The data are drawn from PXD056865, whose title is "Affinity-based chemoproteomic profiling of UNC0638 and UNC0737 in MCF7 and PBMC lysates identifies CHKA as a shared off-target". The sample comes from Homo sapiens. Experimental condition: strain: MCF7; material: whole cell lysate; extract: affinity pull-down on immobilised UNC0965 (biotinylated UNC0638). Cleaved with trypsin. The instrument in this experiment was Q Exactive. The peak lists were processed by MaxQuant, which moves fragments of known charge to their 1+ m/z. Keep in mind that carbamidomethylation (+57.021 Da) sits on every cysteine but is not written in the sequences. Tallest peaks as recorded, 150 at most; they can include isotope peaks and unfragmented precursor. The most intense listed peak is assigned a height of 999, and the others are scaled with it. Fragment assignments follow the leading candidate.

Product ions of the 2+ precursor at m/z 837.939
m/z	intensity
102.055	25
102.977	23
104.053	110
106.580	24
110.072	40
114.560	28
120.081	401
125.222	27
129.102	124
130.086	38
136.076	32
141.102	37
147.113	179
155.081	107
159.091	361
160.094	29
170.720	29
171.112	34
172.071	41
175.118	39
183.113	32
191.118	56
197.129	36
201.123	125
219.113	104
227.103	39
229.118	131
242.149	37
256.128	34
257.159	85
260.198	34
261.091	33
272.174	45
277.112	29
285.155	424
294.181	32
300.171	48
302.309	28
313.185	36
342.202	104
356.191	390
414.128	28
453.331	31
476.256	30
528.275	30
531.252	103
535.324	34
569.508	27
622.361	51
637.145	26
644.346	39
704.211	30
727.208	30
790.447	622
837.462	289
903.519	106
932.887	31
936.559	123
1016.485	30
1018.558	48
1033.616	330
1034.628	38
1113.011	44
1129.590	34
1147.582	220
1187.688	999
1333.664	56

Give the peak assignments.
y1 = 147.113; y2 = 260.198; y4 = 535.324; y5 = 622.361; y7 = 790.447; y8 = 903.519; y9 = 1018.558; y10 = 1147.582; y11 = 1333.664; b2 = 229.118; b3 = 342.202; b4 = 528.275; y1-H2O = 129.102; y1-NH3 = 130.086; y10-H2O = 1129.590; a2 = 201.123; internal PAS = 256.128; internal PASFQ = 531.252; imm E = 102.055; imm F = 120.081; imm W = 159.091; imm W M+1 = 160.094

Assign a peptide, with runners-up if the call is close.
LDLWEDLPASFQLK
Confidence in the match: 0.99

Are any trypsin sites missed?
Missed sites: 0.

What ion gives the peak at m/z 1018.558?
For m/z 1018.558, the assignment is y9: the last 9 residues (DLPASFQLK), charge 1+.

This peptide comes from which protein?
DNA annealing helicase and endonuclease ZRANB3 (ZRANB3, Q5FWF4), residues 766 to 779.